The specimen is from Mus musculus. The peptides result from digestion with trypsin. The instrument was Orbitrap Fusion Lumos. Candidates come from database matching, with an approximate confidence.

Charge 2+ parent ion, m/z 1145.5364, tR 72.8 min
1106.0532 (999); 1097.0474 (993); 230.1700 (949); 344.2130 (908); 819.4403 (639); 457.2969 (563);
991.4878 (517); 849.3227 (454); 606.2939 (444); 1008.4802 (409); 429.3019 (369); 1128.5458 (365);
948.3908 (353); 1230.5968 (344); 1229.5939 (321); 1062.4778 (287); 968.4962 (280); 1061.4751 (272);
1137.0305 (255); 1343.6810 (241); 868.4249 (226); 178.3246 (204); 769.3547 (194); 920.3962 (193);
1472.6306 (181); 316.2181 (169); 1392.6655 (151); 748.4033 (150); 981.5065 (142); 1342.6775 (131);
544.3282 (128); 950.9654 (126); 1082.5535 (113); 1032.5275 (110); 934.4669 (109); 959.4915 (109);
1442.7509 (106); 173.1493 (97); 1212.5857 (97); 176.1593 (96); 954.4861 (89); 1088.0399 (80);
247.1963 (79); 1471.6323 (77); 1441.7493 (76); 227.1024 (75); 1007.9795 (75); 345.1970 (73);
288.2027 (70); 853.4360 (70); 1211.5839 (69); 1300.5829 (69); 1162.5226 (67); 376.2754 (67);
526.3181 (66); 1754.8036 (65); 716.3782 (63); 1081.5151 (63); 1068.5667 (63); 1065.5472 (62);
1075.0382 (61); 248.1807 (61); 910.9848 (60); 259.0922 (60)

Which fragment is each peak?
m/z 748.4033: y4
m/z 819.4403: y5
m/z 934.4669: y6
m/z 991.4878: y7
m/z 1128.5458: y8
m/z 1229.5939: y9
m/z 1342.6775: y10
m/z 1441.7493: y11
m/z 344.2130: b1
m/z 457.2969: b2
m/z 606.2939: b3
m/z 849.3227: b4
m/z 948.3908: b5
m/z 1061.4751: b6
m/z 1162.5226: b7
m/z 1471.6323: b10
m/z 1007.9795: b13^2
m/z 259.0922: y2-NH3
m/z 1211.5839: y9-H2O
m/z 316.2181: a1
m/z 429.3019: a2
m/z 920.3962: a5
m/z 1137.0305: precursor-NH3^2
m/z 544.3282: internal-DAK(+229.16)
m/z 230.1700: whole tag
m/z 1062.4778: b6 13C
m/z 1212.5857: y9-H2O 13C
m/z 1230.5968: y9 13C
m/z 1442.7509: y11 13C

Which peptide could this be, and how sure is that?
(+229.16)-NIC(+45.99)Y(+79.97)VITHGDAK(+229.16)DQE (prob. 0.99)

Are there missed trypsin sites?
1 (after K12).

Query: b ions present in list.
b1, b2, b3, b4, b5, b6, b7, b10 and b13.

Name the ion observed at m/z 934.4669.
m/z 934.4669 is due to y6, that is, the last 6 residues (DAKDQE), charge 1+.

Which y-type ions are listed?
y4, y5, y6, y7, y8, y9, y10 and y11.